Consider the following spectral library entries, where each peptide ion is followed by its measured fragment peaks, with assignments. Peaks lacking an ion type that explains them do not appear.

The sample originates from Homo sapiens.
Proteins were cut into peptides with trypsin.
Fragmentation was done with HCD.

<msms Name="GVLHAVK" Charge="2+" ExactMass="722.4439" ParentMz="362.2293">
<mass_to_charge>129.103 86.097 72.082 147.113 567.362 84.082 322.187 157.097 454.278 130.087 209.104 284.185 317.219 110.072 251.151 478.279 227.643 421.255 308.172 246.182 333.719 223.156 407.242 379.246 450.283 181.108 577.346 436.271</mass_to_charge>
<RelativeIntensity>10000 3423 2539 2167 2130 1951 1838 1631 1589 1505 1481 1436 1404 1335 1293 861 649 628 521 453 312 303 264 252 238 210 209 194</RelativeIntensity>
<ion>"a2" "imm(L/I)" "imm(V)" "y1" "y5" "imm(K-NH3)" "int(LHA)" "b2" "y4" "y1-NH3" "int(HA)" "y5++" "y3" "imm(H)" "int(LH)" "b5" "y4++" "int(VLHA)" "int(HAV)" "y2" "y6++" "int(LH-CO)" "b4" "a4" "a5" "int(HA-CO)" "b6" "y4-H2O"</ion>
</msms>
Match confidence: 0.99

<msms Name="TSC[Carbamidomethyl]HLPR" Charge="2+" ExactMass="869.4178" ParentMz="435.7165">
<mass_to_charge>272.171 522.315 341.676 385.192 385.255 133.043 110.072 161.092 175.119 261.661 74.061 682.344 70.066 189.087 426.710 298.097 333.163 86.097 486.174 183.149 255.146 599.260 769.369 331.107 458.181 251.150 270.102 376.187 112.087 248.068 385.128 211.143 171.076</mass_to_charge>
<RelativeIntensity>10000 7639 7009 6398 5942 5335 4225 4071 3930 3813 3192 3033 2695 2529 2166 1911 1818 1325 1227 1193 1003 1000 924 601 591 563 427 396 371 365 345 290 248</RelativeIntensity>
<ion>"y2" "y4" "y5++" "y6++" "y3" "imm(C(cam))" "imm(H)" "a2" "y1" "y4++" "a1" "y5" "imm(P)" "b2" "parent-H2O++" "int(C[Carbamidomethyl]H)" "y5-NH3++" "imm(L/I)" "b4" "int(LP-CO)" "y2-NH3" "b5" "y6" "b3-H2O" "a4" "int(HL)" "int(C[Carbamidomethyl]H-CO)" "y6-H2O++" "imm(R-NH3)" "int(SC[Carbamidomethyl])" "int(SC[Carbamidomethyl]H)" "int(LP)" "b2-H2O"</ion>
</msms>
Match confidence: 0.99

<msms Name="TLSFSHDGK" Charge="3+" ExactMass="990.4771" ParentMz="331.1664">
<mass_to_charge>187.144 86.097 74.061 543.252 120.081 204.134 84.082 110.072 319.162 129.102 456.220 340.125 389.179 777.350 215.139 690.319 345.664 147.113 130.086 525.244 397.148</mass_to_charge>
<RelativeIntensity>10000 5673 4135 3150 2821 2324 2147 1565 1564 1520 1314 1174 998 728 677 644 584 513 505 442 242</RelativeIntensity>
<ion>"a2" "imm(L/I)" "y1++" "y5" "imm(F)" "y2" "imm(K-NH3)" "imm(H)" "y3" "y1-H2O" "y4" "int(SHD)" "y7++" "y7" "b2" "y6" "y6++" "y1" "y1-NH3" "y5-H2O" "int(SHDG)"</ion>
</msms>
Match confidence: 0.99